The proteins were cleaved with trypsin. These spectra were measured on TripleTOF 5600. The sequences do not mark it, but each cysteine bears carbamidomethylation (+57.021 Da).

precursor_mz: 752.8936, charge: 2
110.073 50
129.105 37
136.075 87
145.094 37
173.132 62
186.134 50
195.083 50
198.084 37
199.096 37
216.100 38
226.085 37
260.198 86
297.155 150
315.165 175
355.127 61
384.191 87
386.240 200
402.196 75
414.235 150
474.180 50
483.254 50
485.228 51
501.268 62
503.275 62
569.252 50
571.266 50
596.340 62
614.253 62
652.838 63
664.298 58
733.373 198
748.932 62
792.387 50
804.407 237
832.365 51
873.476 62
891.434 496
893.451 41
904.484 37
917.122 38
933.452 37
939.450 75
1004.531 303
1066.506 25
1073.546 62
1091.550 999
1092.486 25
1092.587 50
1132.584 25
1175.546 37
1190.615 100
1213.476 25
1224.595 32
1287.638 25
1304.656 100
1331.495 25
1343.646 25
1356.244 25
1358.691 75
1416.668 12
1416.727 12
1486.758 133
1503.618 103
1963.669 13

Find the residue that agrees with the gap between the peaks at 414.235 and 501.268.
The two peaks differ by 87.033; this matches serine (S), residue mass 87.032.

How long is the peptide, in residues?
The peptide is 14 residues long.

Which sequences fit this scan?
VTNVSLSATEQDIK 0.99

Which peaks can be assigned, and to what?
260.198 (y2) | 297.155 (b3-H2O) | 315.165 (b3) | 386.240 (a4) | 402.196 (int. TNVS) | 414.235 (b4) | 474.180 (int. TEQD) | 483.254 (b5-H2O) | 501.268 (b5) | 503.275 (y4) | 596.340 (b6-H2O) | 652.838 (y12^2) | 733.373 (y6) | 804.407 (y7) | 873.476 (b9) | 891.434 (y8) | 1004.531 (y9) | 1073.546 (y10-H2O) | 1091.550 (y10) | 1190.615 (y11) | 1287.638 (y12-NH3) | 1304.656 (y12) | 1358.691 (b13)

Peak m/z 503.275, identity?
Assignment for m/z 503.275: y4, i.e. the last 4 residues (QDIK), charge 1+.

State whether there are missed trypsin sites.
Count: 0.

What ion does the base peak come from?
The ion y10 gives the peak at m/z 1091.550; it corresponds to the last 10 residues (SLSATEQDIK), charge 1+.

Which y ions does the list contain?
y2, y4, y6, y7, y8, y9, y10, y11 and y12.